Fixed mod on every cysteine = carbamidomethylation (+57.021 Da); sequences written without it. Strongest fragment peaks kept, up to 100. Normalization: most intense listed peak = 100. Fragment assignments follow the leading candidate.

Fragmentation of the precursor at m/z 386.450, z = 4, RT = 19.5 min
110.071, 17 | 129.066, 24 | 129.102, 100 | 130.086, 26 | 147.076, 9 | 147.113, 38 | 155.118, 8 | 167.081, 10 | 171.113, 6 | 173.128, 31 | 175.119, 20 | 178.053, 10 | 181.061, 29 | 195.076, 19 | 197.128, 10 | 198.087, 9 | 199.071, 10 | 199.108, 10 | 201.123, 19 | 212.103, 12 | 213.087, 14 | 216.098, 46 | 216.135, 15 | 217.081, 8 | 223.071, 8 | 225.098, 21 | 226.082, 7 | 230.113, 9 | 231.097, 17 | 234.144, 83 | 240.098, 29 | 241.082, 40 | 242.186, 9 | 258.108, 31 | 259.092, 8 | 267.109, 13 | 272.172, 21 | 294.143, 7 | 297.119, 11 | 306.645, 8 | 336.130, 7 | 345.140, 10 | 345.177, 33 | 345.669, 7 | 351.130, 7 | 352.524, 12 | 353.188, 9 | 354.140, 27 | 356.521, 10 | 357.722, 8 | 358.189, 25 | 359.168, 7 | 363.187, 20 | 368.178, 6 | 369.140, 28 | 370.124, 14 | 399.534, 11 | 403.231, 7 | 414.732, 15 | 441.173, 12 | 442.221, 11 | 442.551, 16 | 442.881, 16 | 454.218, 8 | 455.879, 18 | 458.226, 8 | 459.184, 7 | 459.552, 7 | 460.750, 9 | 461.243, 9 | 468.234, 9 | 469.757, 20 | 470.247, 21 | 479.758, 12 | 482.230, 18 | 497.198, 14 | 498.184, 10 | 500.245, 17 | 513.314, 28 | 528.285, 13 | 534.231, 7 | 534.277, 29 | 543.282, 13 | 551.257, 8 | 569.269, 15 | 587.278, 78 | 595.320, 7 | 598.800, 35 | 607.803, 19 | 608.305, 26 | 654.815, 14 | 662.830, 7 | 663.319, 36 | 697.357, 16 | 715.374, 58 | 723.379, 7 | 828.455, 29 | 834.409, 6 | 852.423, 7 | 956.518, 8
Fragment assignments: 147.113 [y1], 234.144 [y2], 363.187 [y3], 500.245 [y4], 294.143 [y5^2+], 715.374 [y6], 358.189 [y6^2+], 828.455 [y7], 414.732 [y7^2+], 543.282 [y9^2+], 607.803 [y10^2+], 201.123 [b2], 458.226 [b4], 129.102 [y1-H2O], 130.086 [y1-NH3], 216.135 [y2-H2O], 345.177 [y3-H2O], 482.230 [y4-H2O], 569.269 [y5-H2O], 697.357 [y6-H2O], 534.277 [y9-H2O^2+], 598.800 [y10-H2O^2+], 662.830 [y11-H2O^2+], 663.319 [y11-NH3^2+], 470.247 [b8-NH3^2+], 173.128 [a2], 198.087 [int SQ-H2O], 199.071 [int ES-H2O], 216.098 [int SQ], 217.081 [int ES], 225.098 [int SH], 230.113 [int QE-CO], 231.097 [int EE-CO], 240.098 [int QE-H2O], 241.082 [int EE-H2O], 242.186 [int LK], 258.108 [int QE], 259.092 [int EE], 267.109 [int HE], 336.130 [int SHE-H2O], 345.140 [int SQE], 354.140 [int SHE], 441.173 [int SHES], 110.071 [immonium H], 608.305 [y10^2+ M+1]
Possible peptides:
1. LSQEEQLKSHESK [99%]
Molecular formula: C64H107N19O25 | Monoisotopic mass: 1541.7686 Da | Intensity explained: 60% | From protein: PH and SEC7 domain-containing protein 3 (PSD3, Q9NYI0) | Position in protein: 927-939 | Order not shown by the fragments: L1-S2, E5-Q6

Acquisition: The sample was taken from Homo sapiens. Recorded for this sample: clinical group: histologically normal; time: adult; material: frontal cortex; extract: basic reversed-phase peptide fractionation; method: basic reversed-phase fractionation, LTQ Orbitrap Elite; fraction: 04. enzyme=trypsin. How were the ions fragmented? By HCD.